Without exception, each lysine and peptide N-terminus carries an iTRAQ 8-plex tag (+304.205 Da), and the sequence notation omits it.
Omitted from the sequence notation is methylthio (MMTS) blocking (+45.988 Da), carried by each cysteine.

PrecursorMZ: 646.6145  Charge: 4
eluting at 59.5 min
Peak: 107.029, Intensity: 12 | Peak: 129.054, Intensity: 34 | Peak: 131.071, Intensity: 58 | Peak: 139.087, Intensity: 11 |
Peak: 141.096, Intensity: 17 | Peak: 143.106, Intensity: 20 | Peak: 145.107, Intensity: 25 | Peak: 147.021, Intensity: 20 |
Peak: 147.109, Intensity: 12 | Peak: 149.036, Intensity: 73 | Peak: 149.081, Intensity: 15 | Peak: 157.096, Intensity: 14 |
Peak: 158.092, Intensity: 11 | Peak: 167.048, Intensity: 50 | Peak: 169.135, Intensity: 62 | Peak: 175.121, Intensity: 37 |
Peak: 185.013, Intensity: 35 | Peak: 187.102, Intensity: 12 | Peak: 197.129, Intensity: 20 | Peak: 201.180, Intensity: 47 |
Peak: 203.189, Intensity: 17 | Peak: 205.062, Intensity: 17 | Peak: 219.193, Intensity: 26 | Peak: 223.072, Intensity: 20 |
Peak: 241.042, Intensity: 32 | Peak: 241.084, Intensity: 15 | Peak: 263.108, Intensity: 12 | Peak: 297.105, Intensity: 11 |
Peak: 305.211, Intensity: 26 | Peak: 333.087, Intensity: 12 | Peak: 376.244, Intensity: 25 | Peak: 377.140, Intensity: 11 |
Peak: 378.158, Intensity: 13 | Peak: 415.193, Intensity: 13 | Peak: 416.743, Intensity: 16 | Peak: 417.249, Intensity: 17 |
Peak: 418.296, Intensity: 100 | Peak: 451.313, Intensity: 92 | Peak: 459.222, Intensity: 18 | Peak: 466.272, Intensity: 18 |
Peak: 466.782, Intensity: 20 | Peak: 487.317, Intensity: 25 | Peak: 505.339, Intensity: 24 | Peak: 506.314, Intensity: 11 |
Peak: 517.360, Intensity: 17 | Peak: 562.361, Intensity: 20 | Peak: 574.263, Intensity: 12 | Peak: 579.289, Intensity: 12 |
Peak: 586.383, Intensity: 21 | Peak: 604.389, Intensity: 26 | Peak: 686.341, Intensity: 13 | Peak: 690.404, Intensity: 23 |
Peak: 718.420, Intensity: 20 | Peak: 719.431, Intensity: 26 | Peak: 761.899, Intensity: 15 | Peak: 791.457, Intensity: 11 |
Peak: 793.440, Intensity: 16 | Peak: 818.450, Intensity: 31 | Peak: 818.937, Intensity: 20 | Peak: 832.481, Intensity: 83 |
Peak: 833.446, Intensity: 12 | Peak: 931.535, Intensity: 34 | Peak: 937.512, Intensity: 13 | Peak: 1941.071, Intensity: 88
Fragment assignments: 451.31 [y1 +K], 418.30 [b1 +I], 604.39 [b3 +SV], 718.42 [b4 +N], 832.48 [b5 +N], 931.54 [b6 +V], 562.36 [y2-17], 690.40 [y3-17], 761.90 [y10-17^2], 818.45 [y11-17^2], 487.32 [b2-18], 586.38 [b3-18], 377.14 [int. FDN], 459.22 [int. PVFD], 686.34 [int. PVFDNL], 305.21 [cleaved tag]
Assignment: ISVNNVLPVFDNLM(+15.99)QQK, 0.90
Chemical formula: C101[13C]14H191N29[15N]2O33S | Monoisotopic mass: 2582.4352 Da | Error: -2.4 ppm | Matched intensity: 33% | Bonds covered: 6 of 16 | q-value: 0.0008 | Species: Homo sapiens | Observed mass: 2582.429 Da

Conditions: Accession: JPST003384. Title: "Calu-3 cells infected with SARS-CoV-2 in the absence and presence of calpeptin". Source species: Homo sapiens. Sample details: strain: Calu-3; material: cells. Proteolysis was carried out with trypsin. The peptides were measured on TripleTOF 5600.